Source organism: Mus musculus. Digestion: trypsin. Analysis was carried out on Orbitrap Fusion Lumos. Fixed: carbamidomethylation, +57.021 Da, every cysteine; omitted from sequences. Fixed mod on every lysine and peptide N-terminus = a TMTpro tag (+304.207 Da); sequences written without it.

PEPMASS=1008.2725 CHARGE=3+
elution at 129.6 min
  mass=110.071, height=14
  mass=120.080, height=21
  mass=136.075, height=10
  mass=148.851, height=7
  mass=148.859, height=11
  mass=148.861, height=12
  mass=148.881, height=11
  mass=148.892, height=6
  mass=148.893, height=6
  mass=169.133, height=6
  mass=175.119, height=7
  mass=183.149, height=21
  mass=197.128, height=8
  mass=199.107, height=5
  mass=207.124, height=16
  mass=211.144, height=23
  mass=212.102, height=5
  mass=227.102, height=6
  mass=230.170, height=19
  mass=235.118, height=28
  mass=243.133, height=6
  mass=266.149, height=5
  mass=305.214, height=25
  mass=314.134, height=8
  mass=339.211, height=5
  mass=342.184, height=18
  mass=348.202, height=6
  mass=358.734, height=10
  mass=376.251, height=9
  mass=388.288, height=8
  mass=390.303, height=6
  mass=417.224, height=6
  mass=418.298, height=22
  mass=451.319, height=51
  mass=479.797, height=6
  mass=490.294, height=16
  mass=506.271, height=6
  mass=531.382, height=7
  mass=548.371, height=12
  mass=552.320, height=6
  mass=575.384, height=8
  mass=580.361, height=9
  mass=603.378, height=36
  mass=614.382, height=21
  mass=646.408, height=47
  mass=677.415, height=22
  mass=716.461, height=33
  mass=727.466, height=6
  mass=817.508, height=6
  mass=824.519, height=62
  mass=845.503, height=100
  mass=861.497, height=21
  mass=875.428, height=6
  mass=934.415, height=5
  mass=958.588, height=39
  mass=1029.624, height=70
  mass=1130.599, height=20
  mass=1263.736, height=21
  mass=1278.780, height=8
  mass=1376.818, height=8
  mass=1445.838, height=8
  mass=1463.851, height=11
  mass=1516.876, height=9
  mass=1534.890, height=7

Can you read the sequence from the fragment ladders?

The neutral mass calculated from the precursor m/z 1008.2725 and charge 3+ is 3021.796 Da.

The y series is read from the C-terminus and starts from water plus a proton (19.018):
y1 451.319: +432.301 = K(+304.21)
y2 614.382: +163.063 = Y
y3 727.466: +113.084 = L/I
y4 824.519: +97.053 = P
y? 1278.780: +454.261 = a gap, not read here
Intact peptide (MH+) less the final y ion: 1744.02 = a gap, not read here

b-ion series, N-terminus onward, starting at 1.007 (a proton):
b1 376.251: +375.244 = A with the terminal +304.21
b2 490.294: +114.043 = N
b3 603.378: +113.084 = L/I
b4 716.461: +113.083 = L/I
b5 845.503: +129.042 = E
b6 958.588: +113.085 = L/I
b7 1029.624: +71.036 = A
b9 1263.736: +234.112 = a mass that would fit A + Y, or F + S, or H + P
b10 1376.818: +113.082 = L/I
b11 1463.851: +87.033 = S
b12 1534.890: +71.039 = A

b 1534.890 plus y 1278.780 differs from the neutral mass plus two protons by 210.14 = a mass that would fit L/I + P

These singly charged ions give only part of the sequence: ANLLELA[234.112 Da]LSA[210.14 Da][454.261 Da]PLYK. Each L may be isoleucine.

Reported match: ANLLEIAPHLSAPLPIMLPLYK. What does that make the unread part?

PH weighs 234.112, for the gap of 234.112.
PL weighs 210.137, for the gap of 210.14.
PIML weighs 454.261, for the gap of 454.261.
The peptide's calculated mass is 3021.795 Da.

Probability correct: 99%
Peaks accounted for:
m/z 451.319: y(1)
m/z 614.382: y(2)
m/z 727.466: y(3)
m/z 824.519: y(4)
m/z 1278.780: y(8)
m/z 376.251: b(1)
m/z 490.294: b(2)
m/z 603.378: b(3)
m/z 716.461: b(4)
m/z 845.503: b(5)
m/z 958.588: b(6)
m/z 1029.624: b(7)
m/z 1263.736: b(9)
m/z 1376.818: b(10)
m/z 1463.851: b(11)
m/z 1534.890: b(12)
m/z 1445.838: b(11)-H2O
m/z 1516.876: b(12)-H2O
m/z 575.384: a(3)
m/z 817.508: a(5)
m/z 183.149: int PL-CO
m/z 207.124: int PH-CO
m/z 211.144: int PL
m/z 235.118: int PH
m/z 243.133: int LE
m/z 342.184: int PIM
m/z 348.202: int PHL
m/z 506.271: int PHLSA
m/z 552.320: int PLPIM
m/z 110.071: H immonium
m/z 136.075: Y immonium
m/z 305.214: whole tag